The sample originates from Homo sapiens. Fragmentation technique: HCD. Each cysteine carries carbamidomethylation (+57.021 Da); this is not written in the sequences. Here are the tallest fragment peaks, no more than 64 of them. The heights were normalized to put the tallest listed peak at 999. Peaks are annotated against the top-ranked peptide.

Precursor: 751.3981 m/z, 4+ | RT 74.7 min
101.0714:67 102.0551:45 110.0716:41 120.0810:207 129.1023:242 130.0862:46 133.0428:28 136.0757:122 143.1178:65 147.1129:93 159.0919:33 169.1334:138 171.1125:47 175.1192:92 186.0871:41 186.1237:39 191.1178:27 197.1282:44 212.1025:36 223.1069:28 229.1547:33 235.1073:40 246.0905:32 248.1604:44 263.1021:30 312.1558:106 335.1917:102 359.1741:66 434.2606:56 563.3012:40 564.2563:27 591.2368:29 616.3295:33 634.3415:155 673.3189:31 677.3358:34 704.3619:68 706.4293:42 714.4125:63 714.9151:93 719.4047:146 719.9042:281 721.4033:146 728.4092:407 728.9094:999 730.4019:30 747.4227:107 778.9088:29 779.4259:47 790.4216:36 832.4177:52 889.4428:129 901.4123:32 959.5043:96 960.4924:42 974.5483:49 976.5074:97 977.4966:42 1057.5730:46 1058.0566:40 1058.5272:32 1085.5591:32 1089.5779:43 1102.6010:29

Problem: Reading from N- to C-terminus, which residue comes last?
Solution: Lysine (K).

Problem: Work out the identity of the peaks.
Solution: y1 +K 147.1129, y2 +T 248.1604, y3 +S 335.1917, y4 +V 434.2606, y5 +E 563.3012, y6 +A 634.3415, y7 +I 747.4227, y9 +NL 974.5483, y10 +Q 1102.6010, y13++ +PNK 721.4033, y14++ +D 778.9088, y17++ +DFV 959.5043, y19++ +PV 1057.5730, b2 +GK 186.1237, b6 704.3619, b8 +GQ 889.4428, b10 +PV 1085.5591, y1-H2O 129.1023, y1-NH3 130.0862, y3-H2O++ 159.0919, y6-H2O 616.3295, y7-NH3 730.4019, int(PVD) 312.1558, int(PVDFVD) 673.3189, Q immonium 101.0714, E immonium 102.0551, F immonium 120.0810

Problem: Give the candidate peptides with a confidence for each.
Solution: GKIEFEGQPVDFVDPNKQNLIAEVSTK
Probability correct: 90%

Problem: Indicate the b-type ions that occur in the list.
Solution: b2, b6, b8 and b10.

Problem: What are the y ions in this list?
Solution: y1, y2, y3, y4, y5, y6, y7, y9, y10, y13, y14, y17 and y19.

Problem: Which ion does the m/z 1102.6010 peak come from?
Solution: The peak at m/z 1102.6010 is assigned to y10, which represents the last 10 residues (QNLIAEVSTK), charge 1+.